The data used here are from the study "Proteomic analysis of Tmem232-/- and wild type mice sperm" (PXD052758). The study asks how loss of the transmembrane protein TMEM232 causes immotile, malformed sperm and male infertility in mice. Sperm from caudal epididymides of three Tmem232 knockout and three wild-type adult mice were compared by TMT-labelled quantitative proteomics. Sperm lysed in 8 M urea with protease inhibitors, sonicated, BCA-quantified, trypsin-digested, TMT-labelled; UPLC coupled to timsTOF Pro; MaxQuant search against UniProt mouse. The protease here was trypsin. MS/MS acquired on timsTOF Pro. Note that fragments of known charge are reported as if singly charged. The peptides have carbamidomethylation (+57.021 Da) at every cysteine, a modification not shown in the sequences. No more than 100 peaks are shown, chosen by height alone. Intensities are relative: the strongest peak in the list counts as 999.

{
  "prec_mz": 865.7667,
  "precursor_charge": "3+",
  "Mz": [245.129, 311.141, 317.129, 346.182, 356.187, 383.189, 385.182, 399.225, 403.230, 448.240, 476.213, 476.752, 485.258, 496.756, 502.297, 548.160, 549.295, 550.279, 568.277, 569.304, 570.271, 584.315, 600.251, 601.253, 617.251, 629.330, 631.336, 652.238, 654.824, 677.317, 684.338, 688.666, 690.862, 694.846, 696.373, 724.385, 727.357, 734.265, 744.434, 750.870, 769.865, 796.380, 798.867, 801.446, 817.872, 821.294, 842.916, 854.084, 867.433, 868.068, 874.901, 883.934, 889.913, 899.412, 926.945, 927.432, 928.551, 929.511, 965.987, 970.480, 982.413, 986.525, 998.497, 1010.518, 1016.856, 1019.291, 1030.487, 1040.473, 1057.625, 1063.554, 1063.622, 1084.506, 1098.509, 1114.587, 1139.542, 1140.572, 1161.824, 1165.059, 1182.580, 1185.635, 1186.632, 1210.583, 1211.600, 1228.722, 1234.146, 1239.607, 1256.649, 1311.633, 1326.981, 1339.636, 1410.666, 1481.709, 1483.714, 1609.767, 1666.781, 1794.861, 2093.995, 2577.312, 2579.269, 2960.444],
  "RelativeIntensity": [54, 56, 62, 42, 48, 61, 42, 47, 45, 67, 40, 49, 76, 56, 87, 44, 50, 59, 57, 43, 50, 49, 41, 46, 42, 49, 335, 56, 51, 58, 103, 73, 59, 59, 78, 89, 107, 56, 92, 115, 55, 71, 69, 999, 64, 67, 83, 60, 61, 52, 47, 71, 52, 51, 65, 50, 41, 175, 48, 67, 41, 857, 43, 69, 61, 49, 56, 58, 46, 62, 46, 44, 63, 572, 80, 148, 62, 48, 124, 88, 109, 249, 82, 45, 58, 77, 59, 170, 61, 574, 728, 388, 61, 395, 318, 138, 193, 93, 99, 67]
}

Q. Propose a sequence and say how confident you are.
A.
#1 PFLDHLTWEAEAAQGQGLEVVER - 0.99

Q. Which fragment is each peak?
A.
245.129,b2
385.182,AQGQ internal
399.225,GLEV internal
403.230,y3
485.258,y9-NH3^2
496.756,b8-H2O^2
502.297,y4
570.271,b9^2
584.315,y11-H2O^2
631.336,y5
684.338,y13-H2O^2
744.434,y6
796.380,b14-H2O^2
801.446,y7
929.511,y8
986.525,y9
1010.518,b8
1114.587,y10
1139.542,b9
1185.635,y11
1186.632,y11+i
1210.583,b10
1256.649,y12
1311.633,a11
1339.636,b11
1410.666,b12
1481.709,b13
1609.767,b14
1666.781,b15
1794.861,b16
2093.995,b19

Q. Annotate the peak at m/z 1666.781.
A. The peak at m/z 1666.781 comes from b15, that is, the first 15 residues (PFLDHLTWEAEAAQG), charge 1+.